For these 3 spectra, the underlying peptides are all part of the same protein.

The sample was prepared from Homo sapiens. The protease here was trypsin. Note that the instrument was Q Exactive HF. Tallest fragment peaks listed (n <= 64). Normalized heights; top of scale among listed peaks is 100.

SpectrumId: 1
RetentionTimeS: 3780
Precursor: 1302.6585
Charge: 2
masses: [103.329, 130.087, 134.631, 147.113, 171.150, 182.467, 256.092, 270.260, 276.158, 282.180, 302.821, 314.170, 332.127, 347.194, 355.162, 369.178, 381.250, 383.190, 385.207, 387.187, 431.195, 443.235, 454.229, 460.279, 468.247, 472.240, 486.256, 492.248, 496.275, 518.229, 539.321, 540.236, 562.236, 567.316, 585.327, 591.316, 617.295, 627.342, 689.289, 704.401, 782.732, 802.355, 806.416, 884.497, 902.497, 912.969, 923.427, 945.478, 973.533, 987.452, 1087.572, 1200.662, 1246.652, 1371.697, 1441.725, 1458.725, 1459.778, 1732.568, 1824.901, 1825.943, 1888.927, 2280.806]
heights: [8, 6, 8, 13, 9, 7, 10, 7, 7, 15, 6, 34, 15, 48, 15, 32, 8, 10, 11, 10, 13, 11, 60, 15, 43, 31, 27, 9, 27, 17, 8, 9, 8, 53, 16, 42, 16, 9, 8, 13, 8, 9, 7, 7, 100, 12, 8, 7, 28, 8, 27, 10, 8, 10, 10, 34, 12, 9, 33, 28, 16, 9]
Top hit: VVDASIMPSM(+15.99)VSGNLNAPTIMIAEK [0.98]
Assignments: y1-NH3 at 130.09, y1 at 147.11, a2 at 171.15, y2 at 276.16, b3 at 314.17, internal-PSM(+15.99) at 332.13, y3 at 347.19, b4 at 385.21, internal-DASI at 387.19, internal-PSM(+15.99)V at 431.20, internal-PTIM at 443.24, b5-H2O at 454.23, y4 at 460.28, b5 at 472.24, internal-PSM(+15.99)VS at 518.23, b6-H2O at 567.32, b6 at 585.33, y5 at 591.32, y6 at 704.40, y8-H2O at 884.50, y8 at 902.50, y9 at 973.53, y10 at 1087.57, y11 at 1200.66, y14-NH3 at 1441.73, y18 at 1888.93

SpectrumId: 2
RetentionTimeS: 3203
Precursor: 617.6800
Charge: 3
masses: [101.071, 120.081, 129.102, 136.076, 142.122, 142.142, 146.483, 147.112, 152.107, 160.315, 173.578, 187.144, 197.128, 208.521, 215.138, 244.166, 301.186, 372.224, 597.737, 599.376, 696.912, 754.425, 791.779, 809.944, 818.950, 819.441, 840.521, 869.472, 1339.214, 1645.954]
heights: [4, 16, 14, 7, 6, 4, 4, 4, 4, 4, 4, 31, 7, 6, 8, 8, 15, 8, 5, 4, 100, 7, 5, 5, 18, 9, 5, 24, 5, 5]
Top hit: LTEDPAERVLLLEAGPK [0.99]
Assignments: y1-H2O at 129.10, y1 at 147.11, a2 at 187.14, b2-H2O at 197.13, b2 at 215.14, y2 at 244.17, y3 at 301.19, y4 at 372.22, y13 2+ at 696.91, y14 2+ at 754.43, y15-H2O 2+ at 809.94, y15 2+ at 818.95, y8 at 840.52, y16 2+ at 869.47

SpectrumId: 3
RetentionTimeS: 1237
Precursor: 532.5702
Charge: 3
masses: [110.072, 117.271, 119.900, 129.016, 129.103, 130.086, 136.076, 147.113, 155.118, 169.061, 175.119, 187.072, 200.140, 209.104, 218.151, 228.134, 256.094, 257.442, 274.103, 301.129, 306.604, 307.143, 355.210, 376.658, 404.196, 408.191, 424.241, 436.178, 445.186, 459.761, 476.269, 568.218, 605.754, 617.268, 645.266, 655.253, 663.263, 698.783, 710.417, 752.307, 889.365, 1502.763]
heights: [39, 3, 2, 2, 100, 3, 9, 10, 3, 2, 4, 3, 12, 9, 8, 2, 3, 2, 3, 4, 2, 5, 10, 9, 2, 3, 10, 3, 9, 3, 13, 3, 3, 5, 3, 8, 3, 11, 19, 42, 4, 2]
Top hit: AKADSAYHPSC(+57.02)TC(+57.02)K [0.99]
Assignments: imm(H) at 110.07, y1-H2O at 129.10, y1-NH3 at 130.09, imm(Y) at 136.08, y1 at 147.11, internal-AD at 187.07, b2 at 200.14, internal-ADS-H2O at 256.09, internal-ADS at 274.10, internal-YH at 301.13, y2 at 307.14, y6 2+ at 376.66, y3 at 408.19, y7-H2O 2+ at 436.18, y7 2+ at 445.19, y4 at 568.22, y10 2+ at 605.75, y5 at 655.25, y11 2+ at 663.26, y12 2+ at 698.78, y6 at 752.31, y7 at 889.37

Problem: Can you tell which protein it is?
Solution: Choline dehydrogenase, mitochondrial (CHDH, Q8NE62).

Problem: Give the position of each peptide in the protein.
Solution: LTEDPAERVLLLEAGPK (59-75), AKADSAYHPSCTCK (504-517), VVDASIMPSMVSGNLNAPTIMIAEK (542-566).

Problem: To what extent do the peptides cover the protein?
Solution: The peptides include 56 of the 594 residues of the protein (9%).